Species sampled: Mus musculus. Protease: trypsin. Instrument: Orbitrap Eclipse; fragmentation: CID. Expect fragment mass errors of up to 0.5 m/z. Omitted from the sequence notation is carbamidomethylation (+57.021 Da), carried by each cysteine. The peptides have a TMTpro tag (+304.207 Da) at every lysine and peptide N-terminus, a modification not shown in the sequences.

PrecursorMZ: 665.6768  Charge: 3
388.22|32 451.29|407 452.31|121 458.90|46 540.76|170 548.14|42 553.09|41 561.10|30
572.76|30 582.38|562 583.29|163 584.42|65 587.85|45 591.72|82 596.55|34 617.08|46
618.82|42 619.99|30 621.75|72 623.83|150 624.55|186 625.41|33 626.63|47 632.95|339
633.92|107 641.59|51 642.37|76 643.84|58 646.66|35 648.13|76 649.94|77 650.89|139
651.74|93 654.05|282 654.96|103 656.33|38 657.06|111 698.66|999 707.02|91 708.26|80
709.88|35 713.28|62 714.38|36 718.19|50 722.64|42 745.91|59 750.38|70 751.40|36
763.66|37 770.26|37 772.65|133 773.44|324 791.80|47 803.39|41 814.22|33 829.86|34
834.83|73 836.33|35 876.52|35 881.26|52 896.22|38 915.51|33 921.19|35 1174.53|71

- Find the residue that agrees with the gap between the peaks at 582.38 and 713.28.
  gap=130.90; residue=methionine (M); residue mass=131.04

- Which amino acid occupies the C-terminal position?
  Lysine (K).

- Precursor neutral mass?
  Mass (neutral) 1994.009 Da, computed as (m/z − 1.00728) × 3.

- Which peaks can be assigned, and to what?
  y1 at 451.29, y2 at 582.38, y3 at 713.28, y5 at 915.51, b5 at 803.39, b7²⁺ at 540.76, b8²⁺ at 591.72, b10-H2O²⁺ at 698.66, y11-H2O²⁺ or b11²⁺ at 772.65, y1 13C at 452.31, y2 13C at 583.29

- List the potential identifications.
  1. ENPSANYTTMMK: 99%

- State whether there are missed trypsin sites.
  None were missed.

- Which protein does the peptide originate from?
  Sulfotransferase 1 family member D1 (Sult1d1, Q3UZZ6), residues 234 to 245.

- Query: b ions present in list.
  b5, b7 and b8.